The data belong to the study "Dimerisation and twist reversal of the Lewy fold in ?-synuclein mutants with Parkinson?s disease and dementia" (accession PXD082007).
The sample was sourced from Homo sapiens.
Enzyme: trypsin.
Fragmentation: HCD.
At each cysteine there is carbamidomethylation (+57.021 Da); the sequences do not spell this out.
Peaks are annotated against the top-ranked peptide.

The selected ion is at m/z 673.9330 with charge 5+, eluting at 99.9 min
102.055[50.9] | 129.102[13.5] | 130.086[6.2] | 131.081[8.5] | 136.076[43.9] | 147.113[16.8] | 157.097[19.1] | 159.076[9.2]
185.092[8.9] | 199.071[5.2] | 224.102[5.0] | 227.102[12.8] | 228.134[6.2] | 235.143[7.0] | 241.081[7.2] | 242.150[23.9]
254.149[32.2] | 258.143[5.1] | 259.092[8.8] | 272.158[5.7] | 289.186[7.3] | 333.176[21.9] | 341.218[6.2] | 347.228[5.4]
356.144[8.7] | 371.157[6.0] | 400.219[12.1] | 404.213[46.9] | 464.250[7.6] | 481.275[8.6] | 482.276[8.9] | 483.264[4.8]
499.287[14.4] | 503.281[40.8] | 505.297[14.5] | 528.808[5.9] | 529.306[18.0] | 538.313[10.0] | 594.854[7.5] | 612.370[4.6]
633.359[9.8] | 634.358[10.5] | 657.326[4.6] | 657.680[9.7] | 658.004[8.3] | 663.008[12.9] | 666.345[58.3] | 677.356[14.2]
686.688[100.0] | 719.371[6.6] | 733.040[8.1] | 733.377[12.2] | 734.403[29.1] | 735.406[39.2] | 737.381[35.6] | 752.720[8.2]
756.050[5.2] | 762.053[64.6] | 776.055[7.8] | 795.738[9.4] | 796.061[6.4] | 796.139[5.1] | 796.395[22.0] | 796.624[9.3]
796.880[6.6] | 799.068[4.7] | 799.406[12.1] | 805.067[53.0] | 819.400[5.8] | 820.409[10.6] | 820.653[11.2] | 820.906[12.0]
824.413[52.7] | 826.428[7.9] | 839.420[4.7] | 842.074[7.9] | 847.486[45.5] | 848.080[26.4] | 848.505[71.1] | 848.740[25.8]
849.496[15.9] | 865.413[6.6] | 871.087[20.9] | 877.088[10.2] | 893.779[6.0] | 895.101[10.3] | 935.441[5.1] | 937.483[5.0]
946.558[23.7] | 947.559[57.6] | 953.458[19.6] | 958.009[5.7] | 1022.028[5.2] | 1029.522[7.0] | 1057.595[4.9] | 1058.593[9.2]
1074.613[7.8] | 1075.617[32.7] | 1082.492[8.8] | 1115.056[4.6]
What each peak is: 147.11 y1+, 333.18 y3+, 404.21 y4+, 503.28 y5+, 666.35 y6+, 737.38 y7+, 824.41 y8+, 953.46 y9+, 1082.49 y10+, 893.78 y26+++, 185.09 b2+, 371.16 b4+, 663.01 b20+++, 1029.52 b21++, 686.69 b21+++, 762.05 b23+++, 805.07 b24+++, 848.08 b25+++, 877.09 b26+++, 129.10 y1-H2O+, 130.09 y1-NH3+, 258.14 y2-H2O+, 719.37 y7-H2O+, 935.44 y9-H2O+, 224.10 b3-H2O+, 157.10 a2+, 227.10 internal PE, 228.13 internal VAG, 241.08 internal EE-H2O, 242.15 internal LGA, 259.09 internal EE, 356.14 internal PEE, 102.06 immonium E, 136.08 immonium Y
ID: SPGETSKPRPFAGGGYRLGAAPEEESAYVAGEK
Confidence in the match: strong
Modified residues: none | Chemical formula: C147H225N41O50 | Protein match: NSFL1 cofactor p47 (NSFL1C, Q9UNZ2) | Protein's organism: Homo sapiens | Measured neutral mass: 3364.629 Da
Further peaks fit a co-eluting peptide: GTIQVITQGTSLK (2+), giving 159.08 b2+, 272.16 b3+, 347.23 y3+, 400.22 b4+, 499.29 b5+, 505.30 y5+, 612.37 b6+, 633.36 y6+, 734.40 y7+, 847.49 y8+, 946.56 y9+, 1074.61 y10+